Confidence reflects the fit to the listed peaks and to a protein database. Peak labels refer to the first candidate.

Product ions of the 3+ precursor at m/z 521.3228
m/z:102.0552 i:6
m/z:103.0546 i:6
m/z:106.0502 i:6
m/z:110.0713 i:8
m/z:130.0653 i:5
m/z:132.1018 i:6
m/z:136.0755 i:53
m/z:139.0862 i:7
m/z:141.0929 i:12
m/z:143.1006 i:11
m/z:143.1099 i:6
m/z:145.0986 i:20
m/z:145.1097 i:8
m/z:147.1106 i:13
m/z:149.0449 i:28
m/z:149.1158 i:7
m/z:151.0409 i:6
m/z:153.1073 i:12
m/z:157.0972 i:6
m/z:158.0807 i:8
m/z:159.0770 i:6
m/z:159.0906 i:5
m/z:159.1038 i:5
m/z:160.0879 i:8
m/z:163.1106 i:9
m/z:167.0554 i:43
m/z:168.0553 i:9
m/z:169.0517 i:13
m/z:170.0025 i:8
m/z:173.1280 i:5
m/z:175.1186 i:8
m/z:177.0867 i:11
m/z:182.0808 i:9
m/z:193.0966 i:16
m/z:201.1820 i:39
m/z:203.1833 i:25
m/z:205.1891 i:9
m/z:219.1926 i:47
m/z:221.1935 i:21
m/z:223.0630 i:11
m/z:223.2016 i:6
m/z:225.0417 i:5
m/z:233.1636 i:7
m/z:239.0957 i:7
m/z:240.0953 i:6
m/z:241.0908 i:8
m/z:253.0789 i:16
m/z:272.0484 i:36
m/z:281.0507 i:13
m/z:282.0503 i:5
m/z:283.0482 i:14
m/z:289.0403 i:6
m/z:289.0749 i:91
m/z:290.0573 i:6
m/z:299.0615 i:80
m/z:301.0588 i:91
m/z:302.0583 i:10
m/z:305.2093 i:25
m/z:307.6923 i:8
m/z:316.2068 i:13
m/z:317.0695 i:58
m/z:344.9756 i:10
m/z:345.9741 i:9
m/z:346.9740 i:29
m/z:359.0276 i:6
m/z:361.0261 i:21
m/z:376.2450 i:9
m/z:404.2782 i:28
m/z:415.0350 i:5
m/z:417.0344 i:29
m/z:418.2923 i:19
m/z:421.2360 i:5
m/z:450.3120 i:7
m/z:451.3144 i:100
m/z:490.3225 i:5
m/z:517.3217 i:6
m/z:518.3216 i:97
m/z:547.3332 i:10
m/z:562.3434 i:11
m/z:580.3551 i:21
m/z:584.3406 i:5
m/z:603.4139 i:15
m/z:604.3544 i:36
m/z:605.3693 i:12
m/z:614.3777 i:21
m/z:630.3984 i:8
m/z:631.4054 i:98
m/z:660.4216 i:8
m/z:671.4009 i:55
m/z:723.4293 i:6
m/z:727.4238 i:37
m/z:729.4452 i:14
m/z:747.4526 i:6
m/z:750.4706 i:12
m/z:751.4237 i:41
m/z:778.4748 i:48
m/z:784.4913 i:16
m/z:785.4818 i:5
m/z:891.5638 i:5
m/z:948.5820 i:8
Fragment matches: 451.3144 -> y1 +K[+304.2054], 614.3777 -> y2 +Y, 307.6923 -> y2 2+, 671.4009 -> y3 +G, 784.4913 -> y4 +L, 404.2782 -> b1 +[+304.2054]-V, 518.3216 -> b2 +N, 631.4054 -> b3 +L, 778.4748 -> b4 +F, 891.5638 -> b5 +L, 948.5820 -> b6 +G, 490.3225 -> a2, 603.4139 -> a3, 136.0755 -> Y immonium, 305.2093 -> whole tag
Peptide call: [+304.2054]-VNLFLGYK[+304.2054]
Probability correct: 0.99
PTMs: an iTRAQ 8-plex tag on the N-terminus and an iTRAQ 8-plex tag on K8
Molecular formula: C61[13C]14H120N16[15N]2O17
Calculated mass: 1560.9489 Da
Precursor mass error: -1.5 ppm
Matched intensity: 30%
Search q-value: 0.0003
Source protein: Cullin-1 (C7M84_013778, A0A423SV94)
Measured neutral mass: 1560.947 Da

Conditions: The sample material stems from Penaeus vannamei. Sample conditions: material: hepatopancreas; treatment: white spot syndrome virus infection; time: 12 h post infection. Digested with trypsin. The mass spectrometer was Q Exactive HF.